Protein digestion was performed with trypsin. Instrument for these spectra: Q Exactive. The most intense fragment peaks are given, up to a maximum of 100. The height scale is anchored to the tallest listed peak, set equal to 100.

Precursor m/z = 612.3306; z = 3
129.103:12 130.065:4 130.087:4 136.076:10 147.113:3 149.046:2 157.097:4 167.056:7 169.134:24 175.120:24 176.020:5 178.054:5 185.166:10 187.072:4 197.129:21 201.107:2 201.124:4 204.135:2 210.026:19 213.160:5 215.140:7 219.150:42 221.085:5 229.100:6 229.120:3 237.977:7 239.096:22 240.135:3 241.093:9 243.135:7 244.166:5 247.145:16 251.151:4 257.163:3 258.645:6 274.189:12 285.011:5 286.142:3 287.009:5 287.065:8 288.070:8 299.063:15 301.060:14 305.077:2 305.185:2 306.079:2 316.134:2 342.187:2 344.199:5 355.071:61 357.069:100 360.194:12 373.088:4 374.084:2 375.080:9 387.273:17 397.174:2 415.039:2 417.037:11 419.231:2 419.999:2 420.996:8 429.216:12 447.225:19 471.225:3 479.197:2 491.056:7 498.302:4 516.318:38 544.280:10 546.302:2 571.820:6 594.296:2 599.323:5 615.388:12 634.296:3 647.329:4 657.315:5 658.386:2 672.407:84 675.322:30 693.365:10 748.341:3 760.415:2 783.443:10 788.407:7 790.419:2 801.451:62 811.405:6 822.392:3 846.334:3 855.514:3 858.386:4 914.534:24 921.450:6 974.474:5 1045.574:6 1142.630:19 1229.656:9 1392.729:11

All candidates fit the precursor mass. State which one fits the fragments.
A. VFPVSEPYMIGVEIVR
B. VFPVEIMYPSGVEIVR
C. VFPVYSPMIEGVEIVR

Result: C, VFPVYSPMIEGVEIVR.

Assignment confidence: 0.99
Marked peaks:
| m/z | ion |
|---|---|
| 175.120 | y1 |
| 274.189 | y2 |
| 387.273 | y3 |
| 516.318 | y4 |
| 615.388 | y5 |
| 672.407 | y6 |
| 801.451 | y7 |
| 914.534 | y8 |
| 1045.574 | y9 |
| 1142.630 | y10 |
| 571.820 | y10^2+ |
| 1229.656 | y11 |
| 1392.729 | y12 |
| 247.145 | b2 |
| 344.199 | b3 |
| 693.365 | b6 |
| 790.419 | b7 |
| 921.450 | b8 |
| 257.163 | y2-NH3 |
| 498.302 | y4-H2O |
| 783.443 | y7-H2O |
| 219.150 | a2 |
| 129.103 | internal-GV-CO |
| 157.097 | internal-GV |
| 169.134 | internal-PV-CO |
| 185.166 | internal-IV-CO |
| 187.072 | internal-EG |
| 197.129 | internal-PV |
| 201.107 | internal-PM-CO |
| 201.124 | internal-VE-CO |
| 213.160 | internal-IV |
| 215.140 | internal-IE-CO |
| 229.100 | internal-PM |
| 229.120 | internal-VE |
| 243.135 | internal-IE |
| 286.142 | internal-EGV |
| 316.134 | internal-SPM |
| 342.187 | internal-PMI |
| 360.194 | internal-PVY |
| 429.216 | internal-SPMI |
| 447.225 | internal-PVYS |
| 479.197 | internal-YSPM |
| 544.280 | internal-PVYSP |
| 675.322 | internal-PVYSPM |
| 136.076 | imm. Y |